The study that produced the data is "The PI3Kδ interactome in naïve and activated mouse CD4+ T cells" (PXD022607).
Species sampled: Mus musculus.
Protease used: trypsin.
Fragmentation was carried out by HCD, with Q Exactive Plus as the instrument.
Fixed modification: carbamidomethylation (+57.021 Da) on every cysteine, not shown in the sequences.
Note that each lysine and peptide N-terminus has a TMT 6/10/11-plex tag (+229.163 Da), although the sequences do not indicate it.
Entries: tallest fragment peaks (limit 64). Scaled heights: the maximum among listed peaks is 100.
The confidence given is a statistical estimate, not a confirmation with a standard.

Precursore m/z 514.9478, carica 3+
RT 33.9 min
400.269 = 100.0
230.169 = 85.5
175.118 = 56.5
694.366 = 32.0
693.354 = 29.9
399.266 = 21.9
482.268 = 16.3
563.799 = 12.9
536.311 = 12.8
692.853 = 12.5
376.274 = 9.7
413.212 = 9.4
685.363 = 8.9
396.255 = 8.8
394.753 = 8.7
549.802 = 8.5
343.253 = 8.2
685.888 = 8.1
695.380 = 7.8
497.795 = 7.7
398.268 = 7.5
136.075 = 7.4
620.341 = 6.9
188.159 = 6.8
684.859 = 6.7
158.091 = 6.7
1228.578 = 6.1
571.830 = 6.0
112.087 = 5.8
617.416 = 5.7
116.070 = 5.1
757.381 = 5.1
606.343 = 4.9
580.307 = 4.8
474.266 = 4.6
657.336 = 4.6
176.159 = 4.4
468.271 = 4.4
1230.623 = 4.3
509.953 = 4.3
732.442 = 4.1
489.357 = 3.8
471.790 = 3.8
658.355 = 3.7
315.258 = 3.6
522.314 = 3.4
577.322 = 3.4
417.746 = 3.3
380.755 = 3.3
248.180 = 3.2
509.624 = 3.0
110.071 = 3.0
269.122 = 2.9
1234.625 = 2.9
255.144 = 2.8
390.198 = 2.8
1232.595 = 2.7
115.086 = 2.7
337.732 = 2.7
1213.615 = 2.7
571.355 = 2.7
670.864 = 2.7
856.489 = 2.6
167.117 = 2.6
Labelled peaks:
| m/z | ion |
|---|---|
| 175.12 | y1 +R |
| 580.31 | y4 +YLE |
| 577.32 | y7²⁺ +SKE |
| 390.20 | b1 +C |
| 417.75 | b3²⁺ +SK |
| 482.27 | b4²⁺ +E |
| 563.80 | b5²⁺ +Y |
| 620.34 | b6²⁺ +L |
| 684.86 | b7²⁺ +E |
| 158.09 | y1-NH3 |
| 112.09 | immonium R-NH3 |
| 136.08 | immonium Y |
| 230.17 | tag ion |
| 685.36 | b7²⁺+i |
Best candidate: CSKEYLER
Chance of being right: 0.99
Modified residues: only the fixed ones
Monoisotopic mass: 1541.8278 Da
Mass error: -4.0 ppm
Intensity explained: 35%
Bonds covered: 6 of 7
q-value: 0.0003
Source protein: Phosphatidylinositol 3-kinase regulatory subunit beta (Pik3r2, O08908)
Protein positions: 495-502
Neutral mass: 1541.822 Da